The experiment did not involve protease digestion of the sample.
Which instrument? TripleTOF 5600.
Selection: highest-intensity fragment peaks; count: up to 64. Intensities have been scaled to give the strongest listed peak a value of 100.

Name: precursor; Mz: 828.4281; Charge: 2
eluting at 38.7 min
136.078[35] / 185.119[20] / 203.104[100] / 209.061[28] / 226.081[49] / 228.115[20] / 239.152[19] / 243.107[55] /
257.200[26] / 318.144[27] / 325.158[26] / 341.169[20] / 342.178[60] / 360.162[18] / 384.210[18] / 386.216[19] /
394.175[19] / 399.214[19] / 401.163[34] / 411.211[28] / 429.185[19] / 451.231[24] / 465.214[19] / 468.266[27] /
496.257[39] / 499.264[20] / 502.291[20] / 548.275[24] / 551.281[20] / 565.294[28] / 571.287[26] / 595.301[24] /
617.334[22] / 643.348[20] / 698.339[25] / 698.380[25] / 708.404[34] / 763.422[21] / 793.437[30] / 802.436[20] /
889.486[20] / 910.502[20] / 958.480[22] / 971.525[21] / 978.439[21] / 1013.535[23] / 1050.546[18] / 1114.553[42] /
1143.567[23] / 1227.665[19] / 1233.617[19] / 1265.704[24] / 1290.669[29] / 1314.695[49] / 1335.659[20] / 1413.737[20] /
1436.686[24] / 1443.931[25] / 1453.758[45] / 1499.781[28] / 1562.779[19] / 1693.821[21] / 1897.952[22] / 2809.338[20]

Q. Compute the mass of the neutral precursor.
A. That works out to 1654.842 Da: (m/z − 1.00728) × 2.

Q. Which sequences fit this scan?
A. NQVSLTCLVKGFYPS
Confidence: very high, 99%

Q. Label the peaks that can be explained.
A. 203.104 = y2+ | 342.178 = b3+ | 243.107 = b2+ | 226.081 = b2-NH3+ | 1314.695 = y12+ | 1453.758 = b13+ | 1114.553 = y10+ | 496.257 = int KGFY | 136.078 = imm(Y) | 1290.669 = b12+ | 411.211 = b4-H2O+ | 318.144 = int LTC | 325.158 = b3-NH3+ | 698.339 = y6+ | 698.380 = y13-H2O++ | 1436.686 = b13-NH3+ | 1013.535 = y9+ | 958.480 = b9+ | 643.348 = b6+ | 1413.737 = y13+ | 910.502 = y8+ | 465.214 = int GFYP | 1227.665 = y11+ | 399.214 = y7++

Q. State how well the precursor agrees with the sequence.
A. theoretical_mz=828.4267; error=+1.7 ppm.

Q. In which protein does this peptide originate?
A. Immunoglobulin gamma-1 heavy chain (P0DOX5), residues 363 to 377 (shared; other genes: 4).

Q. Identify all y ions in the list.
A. y2, y6, y7, y8, y9, y10, y11, y12 and y13.